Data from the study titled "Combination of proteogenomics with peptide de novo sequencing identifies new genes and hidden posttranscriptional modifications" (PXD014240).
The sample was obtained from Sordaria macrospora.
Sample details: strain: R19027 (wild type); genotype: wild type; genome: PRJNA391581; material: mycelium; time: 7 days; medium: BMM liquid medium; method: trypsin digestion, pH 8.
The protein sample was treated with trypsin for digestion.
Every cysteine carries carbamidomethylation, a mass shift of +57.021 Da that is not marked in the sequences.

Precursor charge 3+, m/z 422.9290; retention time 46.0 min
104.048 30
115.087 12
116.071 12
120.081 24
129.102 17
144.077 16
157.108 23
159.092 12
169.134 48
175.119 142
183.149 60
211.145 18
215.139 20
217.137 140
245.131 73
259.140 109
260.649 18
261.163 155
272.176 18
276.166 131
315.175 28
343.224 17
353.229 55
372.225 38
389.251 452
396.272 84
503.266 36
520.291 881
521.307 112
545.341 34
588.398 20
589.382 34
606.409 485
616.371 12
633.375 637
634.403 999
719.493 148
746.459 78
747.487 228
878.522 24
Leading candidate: RPVAPIIMITR
Conf.: high, 99%
Modified residues: none
Calculated mass: 1265.7642 Da
Matched intensity: 90%
Backbone bonds with an ion: 7 of 10
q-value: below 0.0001
Species: Sordaria macrospora
Neutral mass: 1265.765 Da
Peptide ends: one end was not made by the enzyme
Residues whose order the peaks leave open: R1-V3, A4-P5
Annotated peaks:
m/z 634.40: b(6)
m/z 520.29: y(4)
m/z 633.38: y(5)
m/z 606.41: a(6)
m/z 389.25: y(3)
m/z 747.49: b(7)
m/z 261.16: b(5)(2+)
m/z 719.49: a(7)
m/z 175.12: y(1)
m/z 217.14: internal-IM-CO
m/z 276.17: y(2)
m/z 259.14: y(2)-NH3
m/z 746.46: y(6)
m/z 245.13: internal-IM
m/z 183.15: internal-PI-CO
m/z 353.23: b(3)
m/z 372.23: y(3)-NH3
m/z 503.27: y(4)-NH3
m/z 878.52: b(8)
m/z 157.11: y(1)-H2O
m/z 215.14: internal-IT
m/z 211.15: internal-PI
m/z 260.65: y(4)(2+)